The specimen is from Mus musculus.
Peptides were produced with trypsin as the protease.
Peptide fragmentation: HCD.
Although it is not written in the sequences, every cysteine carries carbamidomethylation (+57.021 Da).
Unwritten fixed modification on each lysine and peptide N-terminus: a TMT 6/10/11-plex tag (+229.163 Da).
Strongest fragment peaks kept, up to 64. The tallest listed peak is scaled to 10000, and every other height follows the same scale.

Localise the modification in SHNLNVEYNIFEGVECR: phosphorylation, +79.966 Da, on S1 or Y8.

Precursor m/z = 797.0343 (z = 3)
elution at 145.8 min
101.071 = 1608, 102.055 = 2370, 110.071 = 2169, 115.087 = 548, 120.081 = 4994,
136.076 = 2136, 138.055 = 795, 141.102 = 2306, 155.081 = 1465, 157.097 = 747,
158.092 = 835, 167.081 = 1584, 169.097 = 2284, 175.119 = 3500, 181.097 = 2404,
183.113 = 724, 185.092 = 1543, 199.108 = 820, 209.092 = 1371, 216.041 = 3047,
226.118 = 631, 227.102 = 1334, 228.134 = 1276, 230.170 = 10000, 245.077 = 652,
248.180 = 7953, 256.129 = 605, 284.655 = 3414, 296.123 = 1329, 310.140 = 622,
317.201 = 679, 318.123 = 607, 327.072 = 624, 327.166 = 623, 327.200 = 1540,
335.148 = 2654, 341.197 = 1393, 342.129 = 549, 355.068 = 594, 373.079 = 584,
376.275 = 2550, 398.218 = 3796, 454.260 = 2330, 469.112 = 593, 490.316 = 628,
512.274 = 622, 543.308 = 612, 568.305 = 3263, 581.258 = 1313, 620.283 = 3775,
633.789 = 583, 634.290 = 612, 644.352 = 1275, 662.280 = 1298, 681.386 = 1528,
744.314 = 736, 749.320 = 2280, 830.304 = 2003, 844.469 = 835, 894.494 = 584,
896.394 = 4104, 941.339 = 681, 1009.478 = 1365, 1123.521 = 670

Y8 is the modified position, so the peptide reads SHNLNVEY[Phospho]NIFEGVECR. The ion evidence from b3^2 at 284.655, b5^2 at 398.218 and b3 at 568.305 matches a modified Y8 and not a modification on S1.

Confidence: 99%
Annotated peaks: 175.119 y1, 335.148 y2, 620.283 y5, 749.320 y6, 896.394 y7, 1009.478 y8, 1123.521 y9, 317.201 b1, 454.260 b2, 568.305 b3, 284.655 b3^2, 681.386 b4, 341.197 b4^2, 398.218 b5^2, 894.494 b6, 512.274 b7^2, 633.789 b8^2, 158.092 y1-NH3, 318.123 y2-NH3, 157.097 internal GV, 228.134 internal NL, 327.200 internal LNV, 355.068 internal EY[Phospho]-H2O, 373.079 internal EY[Phospho], 102.055 immonium E, 110.071 immonium H, 120.081 immonium F, 136.076 immonium Y, 216.041 immonium Y(ph), 230.170 intact tag, 634.290 b8^2 M+1